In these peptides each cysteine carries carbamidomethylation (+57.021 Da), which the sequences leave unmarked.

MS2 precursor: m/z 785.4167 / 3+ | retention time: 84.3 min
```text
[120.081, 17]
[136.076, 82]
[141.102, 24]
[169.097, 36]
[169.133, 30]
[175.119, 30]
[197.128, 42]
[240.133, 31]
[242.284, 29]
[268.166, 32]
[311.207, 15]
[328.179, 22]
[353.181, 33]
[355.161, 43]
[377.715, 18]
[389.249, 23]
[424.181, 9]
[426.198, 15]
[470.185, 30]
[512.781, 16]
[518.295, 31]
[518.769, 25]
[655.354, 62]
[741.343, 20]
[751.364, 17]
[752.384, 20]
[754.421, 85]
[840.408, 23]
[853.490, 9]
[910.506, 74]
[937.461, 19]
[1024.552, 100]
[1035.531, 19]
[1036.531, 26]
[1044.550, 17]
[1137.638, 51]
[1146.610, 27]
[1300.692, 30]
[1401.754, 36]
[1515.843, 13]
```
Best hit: VPAADDLSALTYLNGVVHETLR (very strong)
Modified residues: none; Theoretical neutral mass: 2353.2278 Da; Bonds covered: 15 of 21; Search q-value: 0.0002; Observed mass: 2353.228 Da; Order not fixed by the main ion series: A4-A9, T20-L21
Ion assignments: 136.076 Y immonium, 141.102 int PA-CO, 169.097 int PA, 169.133 a2, 175.119 y1, 197.128 b2, 240.133 int PAA, 268.166 b3, 328.179 y5^2, 355.161 int PAAD, 377.715 y6^2, 389.249 y3, 470.185 int PAADD, 512.781 y9^2, 518.295 y4, 655.354 y5, 751.364 b8-H2O, 752.384 y21^3, 754.421 y6, 840.408 b9, 853.490 y7, 910.506 y8, 1024.552 y9, 1035.531 y19-NH3^2, 1036.531 b11-H2O, 1137.638 y10, 1300.692 y11, 1401.754 y12

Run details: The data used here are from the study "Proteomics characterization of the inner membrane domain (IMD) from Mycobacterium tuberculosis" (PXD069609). The biological material was derived from Mycobacterium tuberculosis TBR27. The sample: material: inner membrane domain fraction; medium: Middlebrook 7H9 with OADC. Peptides were produced with trypsin as the protease. Which instrument? Q Exactive.